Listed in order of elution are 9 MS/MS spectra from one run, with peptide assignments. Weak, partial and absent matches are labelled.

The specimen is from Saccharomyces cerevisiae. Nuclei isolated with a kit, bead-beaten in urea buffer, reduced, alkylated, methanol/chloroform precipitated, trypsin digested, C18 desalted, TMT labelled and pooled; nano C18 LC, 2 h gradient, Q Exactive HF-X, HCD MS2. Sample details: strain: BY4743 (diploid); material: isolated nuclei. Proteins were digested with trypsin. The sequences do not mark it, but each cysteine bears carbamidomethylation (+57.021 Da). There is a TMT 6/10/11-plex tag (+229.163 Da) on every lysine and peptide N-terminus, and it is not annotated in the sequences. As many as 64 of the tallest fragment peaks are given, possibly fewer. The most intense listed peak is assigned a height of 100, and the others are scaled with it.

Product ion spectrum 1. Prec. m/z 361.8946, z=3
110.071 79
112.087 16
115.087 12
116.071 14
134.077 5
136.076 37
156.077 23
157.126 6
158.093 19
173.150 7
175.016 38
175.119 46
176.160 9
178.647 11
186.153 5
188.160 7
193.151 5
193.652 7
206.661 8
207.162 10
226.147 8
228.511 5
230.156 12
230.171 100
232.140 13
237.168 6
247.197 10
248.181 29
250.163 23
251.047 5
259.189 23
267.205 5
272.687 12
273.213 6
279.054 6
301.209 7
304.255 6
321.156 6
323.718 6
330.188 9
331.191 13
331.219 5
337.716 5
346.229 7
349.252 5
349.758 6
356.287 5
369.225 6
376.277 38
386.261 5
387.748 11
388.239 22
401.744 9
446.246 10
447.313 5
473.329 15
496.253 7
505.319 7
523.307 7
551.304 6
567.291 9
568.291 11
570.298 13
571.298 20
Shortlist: none found

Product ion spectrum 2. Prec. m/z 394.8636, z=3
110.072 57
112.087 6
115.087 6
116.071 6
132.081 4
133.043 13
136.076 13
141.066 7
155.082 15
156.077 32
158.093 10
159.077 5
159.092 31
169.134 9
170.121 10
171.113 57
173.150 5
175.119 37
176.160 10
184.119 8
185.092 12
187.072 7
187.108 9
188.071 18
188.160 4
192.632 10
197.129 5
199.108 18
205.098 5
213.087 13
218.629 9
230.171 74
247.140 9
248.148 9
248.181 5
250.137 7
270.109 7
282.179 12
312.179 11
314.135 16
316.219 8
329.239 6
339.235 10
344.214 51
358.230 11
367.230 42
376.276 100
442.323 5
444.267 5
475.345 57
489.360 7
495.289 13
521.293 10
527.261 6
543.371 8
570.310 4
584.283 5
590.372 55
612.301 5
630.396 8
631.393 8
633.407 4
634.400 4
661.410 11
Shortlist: no reliable match

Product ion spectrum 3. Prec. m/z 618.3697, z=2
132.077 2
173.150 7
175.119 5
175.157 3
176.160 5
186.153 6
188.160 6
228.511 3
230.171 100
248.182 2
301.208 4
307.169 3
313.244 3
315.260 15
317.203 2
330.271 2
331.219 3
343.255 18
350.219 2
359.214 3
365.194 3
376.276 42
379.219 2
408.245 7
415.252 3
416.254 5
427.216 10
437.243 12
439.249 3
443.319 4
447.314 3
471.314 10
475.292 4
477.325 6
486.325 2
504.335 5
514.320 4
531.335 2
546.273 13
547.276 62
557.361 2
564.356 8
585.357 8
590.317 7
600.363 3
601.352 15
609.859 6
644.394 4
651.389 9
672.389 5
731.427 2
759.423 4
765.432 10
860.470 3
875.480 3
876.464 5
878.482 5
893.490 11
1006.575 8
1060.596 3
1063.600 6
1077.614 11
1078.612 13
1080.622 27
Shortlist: {"LQNSSTK": "90%"}
Labelled peaks: 376.276 [y1]; 477.325 [y2]; 564.356 [y3]; 651.389 [y4]; 765.432 [y5]; 893.490 [y6]; 343.255 [b1]; 471.314 [b2]; 585.357 [b3]; 672.389 [b4]; 759.423 [b5]; 860.470 [b6]; 875.480 [y6-H2O]; 876.464 [y6-NH3]; 315.260 [a1]; 443.319 [a2]; 557.361 [a3]; 644.394 [a4]; 731.427 [a5]; 609.859 [p-NH3++]; 230.171 [whole tag]

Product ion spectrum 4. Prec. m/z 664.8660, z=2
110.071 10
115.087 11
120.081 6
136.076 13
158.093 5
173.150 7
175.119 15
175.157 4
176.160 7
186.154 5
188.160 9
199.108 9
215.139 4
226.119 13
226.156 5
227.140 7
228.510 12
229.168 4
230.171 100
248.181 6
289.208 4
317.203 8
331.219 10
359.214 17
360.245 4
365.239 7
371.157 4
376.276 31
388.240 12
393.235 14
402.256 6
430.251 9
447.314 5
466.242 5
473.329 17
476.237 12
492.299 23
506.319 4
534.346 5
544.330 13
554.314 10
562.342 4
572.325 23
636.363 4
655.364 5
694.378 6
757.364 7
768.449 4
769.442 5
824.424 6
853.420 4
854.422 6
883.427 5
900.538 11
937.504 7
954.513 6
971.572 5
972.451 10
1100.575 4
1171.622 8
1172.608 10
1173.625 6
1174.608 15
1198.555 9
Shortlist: {"YLECSAK": "85%", "something else": "15%"}
Labelled peaks: 376.276 [y1]; 447.314 [y2]; 534.346 [y3]; 694.378 [y4]; 393.235 [b1]; 506.319 [b2]; 365.239 [a1]; 136.076 [immonium Y]; 230.171 [whole tag]

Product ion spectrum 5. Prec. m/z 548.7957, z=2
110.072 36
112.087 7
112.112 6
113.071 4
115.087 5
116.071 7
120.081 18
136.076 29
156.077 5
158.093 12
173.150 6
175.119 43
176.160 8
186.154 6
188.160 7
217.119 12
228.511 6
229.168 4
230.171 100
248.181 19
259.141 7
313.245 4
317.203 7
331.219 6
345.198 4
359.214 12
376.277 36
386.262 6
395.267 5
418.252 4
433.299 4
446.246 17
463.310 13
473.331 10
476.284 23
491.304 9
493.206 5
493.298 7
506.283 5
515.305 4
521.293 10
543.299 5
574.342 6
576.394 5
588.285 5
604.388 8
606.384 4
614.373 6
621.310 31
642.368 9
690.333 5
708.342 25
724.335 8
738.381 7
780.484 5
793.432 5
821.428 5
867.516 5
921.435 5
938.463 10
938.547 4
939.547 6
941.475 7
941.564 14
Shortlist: {"EFDSLTR": "80%", "something else": "20%"}
Labelled peaks: 175.119 [y1]; 476.284 [y4]; 738.381 [y6]; 359.214 [b1]; 506.283 [b2]; 621.310 [b3]; 708.342 [b4]; 821.428 [b5]; 158.093 [y1-NH3]; 259.141 [y2-NH3]; 690.333 [b4-H2O]; 331.219 [a1]; 793.432 [a5]; 112.087 [immonium R-NH3]; 120.081 [immonium F]; 230.171 [whole tag]

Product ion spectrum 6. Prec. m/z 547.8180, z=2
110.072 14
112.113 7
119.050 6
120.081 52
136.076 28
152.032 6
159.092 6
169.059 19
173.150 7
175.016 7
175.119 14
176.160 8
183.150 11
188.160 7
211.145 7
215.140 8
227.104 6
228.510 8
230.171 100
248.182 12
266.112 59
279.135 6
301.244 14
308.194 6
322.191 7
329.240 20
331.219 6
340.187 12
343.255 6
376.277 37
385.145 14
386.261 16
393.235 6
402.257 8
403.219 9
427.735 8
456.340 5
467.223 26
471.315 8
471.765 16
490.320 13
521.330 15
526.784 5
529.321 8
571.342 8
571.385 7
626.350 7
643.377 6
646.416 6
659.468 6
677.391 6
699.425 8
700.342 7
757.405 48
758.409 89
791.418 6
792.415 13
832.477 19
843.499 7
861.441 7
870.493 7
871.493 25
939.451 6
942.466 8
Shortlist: not identified

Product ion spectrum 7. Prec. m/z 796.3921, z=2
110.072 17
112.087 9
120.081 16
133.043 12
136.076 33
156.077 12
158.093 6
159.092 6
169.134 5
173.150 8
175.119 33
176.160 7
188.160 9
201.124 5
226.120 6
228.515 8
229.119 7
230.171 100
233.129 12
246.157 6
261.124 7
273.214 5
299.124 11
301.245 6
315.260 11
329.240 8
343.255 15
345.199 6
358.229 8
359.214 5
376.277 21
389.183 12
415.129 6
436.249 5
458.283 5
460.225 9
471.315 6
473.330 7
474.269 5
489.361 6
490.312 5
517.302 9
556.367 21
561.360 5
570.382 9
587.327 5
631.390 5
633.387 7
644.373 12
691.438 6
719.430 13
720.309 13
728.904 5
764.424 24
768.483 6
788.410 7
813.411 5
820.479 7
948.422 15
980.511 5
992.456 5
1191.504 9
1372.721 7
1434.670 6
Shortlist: no reliable match

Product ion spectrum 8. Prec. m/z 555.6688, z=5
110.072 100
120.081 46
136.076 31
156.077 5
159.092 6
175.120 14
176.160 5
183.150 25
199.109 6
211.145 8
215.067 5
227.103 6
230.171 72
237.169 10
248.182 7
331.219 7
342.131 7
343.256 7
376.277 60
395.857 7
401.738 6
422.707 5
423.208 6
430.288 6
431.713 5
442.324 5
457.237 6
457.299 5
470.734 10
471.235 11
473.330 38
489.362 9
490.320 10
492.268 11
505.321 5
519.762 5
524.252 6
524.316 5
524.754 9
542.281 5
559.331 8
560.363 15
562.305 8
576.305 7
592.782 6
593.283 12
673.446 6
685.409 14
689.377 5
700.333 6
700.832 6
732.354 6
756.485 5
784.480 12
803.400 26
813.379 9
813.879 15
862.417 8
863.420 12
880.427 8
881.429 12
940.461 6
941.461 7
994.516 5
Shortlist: no reliable match

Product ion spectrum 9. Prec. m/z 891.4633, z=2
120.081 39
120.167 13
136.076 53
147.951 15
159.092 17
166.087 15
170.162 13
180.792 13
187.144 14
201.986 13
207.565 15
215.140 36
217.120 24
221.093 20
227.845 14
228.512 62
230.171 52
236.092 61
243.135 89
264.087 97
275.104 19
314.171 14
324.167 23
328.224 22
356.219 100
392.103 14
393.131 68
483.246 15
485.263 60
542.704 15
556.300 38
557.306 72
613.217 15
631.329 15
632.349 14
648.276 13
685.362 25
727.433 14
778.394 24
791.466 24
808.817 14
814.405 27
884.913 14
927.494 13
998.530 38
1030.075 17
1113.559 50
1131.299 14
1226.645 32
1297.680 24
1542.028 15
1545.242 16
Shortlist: no peptide assigned